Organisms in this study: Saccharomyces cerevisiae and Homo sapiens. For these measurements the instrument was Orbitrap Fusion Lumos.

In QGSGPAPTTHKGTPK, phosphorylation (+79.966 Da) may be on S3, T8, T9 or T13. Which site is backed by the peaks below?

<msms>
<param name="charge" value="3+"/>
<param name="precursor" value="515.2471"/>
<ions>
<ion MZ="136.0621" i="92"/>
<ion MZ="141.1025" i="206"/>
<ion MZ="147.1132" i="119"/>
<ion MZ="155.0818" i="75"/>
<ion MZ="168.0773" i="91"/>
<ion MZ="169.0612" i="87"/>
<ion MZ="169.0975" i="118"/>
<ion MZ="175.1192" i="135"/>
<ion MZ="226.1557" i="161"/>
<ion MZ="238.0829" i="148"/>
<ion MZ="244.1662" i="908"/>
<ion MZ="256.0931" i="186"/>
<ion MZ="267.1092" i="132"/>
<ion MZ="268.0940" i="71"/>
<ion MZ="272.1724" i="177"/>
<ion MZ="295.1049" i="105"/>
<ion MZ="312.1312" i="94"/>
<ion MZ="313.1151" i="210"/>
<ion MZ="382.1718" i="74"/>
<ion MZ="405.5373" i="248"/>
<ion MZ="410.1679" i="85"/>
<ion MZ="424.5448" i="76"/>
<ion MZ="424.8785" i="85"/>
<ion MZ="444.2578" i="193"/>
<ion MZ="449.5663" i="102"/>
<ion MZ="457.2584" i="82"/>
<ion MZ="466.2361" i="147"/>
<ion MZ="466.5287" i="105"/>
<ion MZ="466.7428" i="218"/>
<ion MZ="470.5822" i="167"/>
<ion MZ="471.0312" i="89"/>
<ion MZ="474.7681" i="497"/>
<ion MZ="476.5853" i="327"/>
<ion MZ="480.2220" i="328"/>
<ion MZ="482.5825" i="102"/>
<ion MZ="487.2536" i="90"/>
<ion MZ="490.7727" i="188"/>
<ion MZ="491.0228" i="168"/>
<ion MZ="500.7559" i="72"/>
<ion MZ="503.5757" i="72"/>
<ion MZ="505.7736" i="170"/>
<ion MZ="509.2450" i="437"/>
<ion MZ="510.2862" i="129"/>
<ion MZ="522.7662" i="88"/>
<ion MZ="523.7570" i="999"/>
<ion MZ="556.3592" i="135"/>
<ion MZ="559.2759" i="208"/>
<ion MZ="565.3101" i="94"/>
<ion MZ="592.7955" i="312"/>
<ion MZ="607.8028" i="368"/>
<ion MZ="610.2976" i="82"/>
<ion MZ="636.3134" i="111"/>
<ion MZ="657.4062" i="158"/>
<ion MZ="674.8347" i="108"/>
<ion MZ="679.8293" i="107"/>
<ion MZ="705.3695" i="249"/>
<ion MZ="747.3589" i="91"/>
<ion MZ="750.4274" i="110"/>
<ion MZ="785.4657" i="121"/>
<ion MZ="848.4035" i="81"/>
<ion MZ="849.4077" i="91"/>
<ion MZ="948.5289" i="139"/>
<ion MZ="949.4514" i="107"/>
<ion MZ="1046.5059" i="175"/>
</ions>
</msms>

T13 bears the modification, and the peptide is QGSGPAPTTHKGT(ph)PK. The ions y5 at 610.2976 and y6 at 747.3589 fit T13 and not T9. Take y5 at 610.2976, y6 at 747.3589 and y7 at 848.4035: this evidence fits T13 and not T8. T13 accounts for y9 2+ at 523.7570, y10 2+ at 559.2759 and y11 2+ at 607.8028, which S3 cannot do.

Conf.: 0.98
Marked peaks:
523.7570: y9 2+
244.1662: y2
474.7681: y9-H3PO4 2+
509.2450: prec-H2O 3+
607.8028: y11 2+
480.2220: b6-H2O
313.1151: b4-NH3
559.2759: y10 2+
141.1025: int. PA-CO
256.0931: b3-NH3
1046.5059: y9
226.1557: y2-H2O
948.5289: y9-H3PO4
510.2862: y10-H3PO4 2+
147.1132: y1
169.0975: int. PA
636.3134: y12 2+
750.4274: y7-H3PO4
679.8293: y13 2+
949.4514: y8
312.1312: b4-H2O
565.3101: int. PTTHK
168.0773: b2-H2O
747.3589: y6
522.7662: b11-H2O 2+
169.0612: b2-NH3
424.8785: y12 3+ 13C
410.1679: b5-NH3
610.2976: y5
848.4035: y7
424.5448: y12 3+
155.0818: int. GP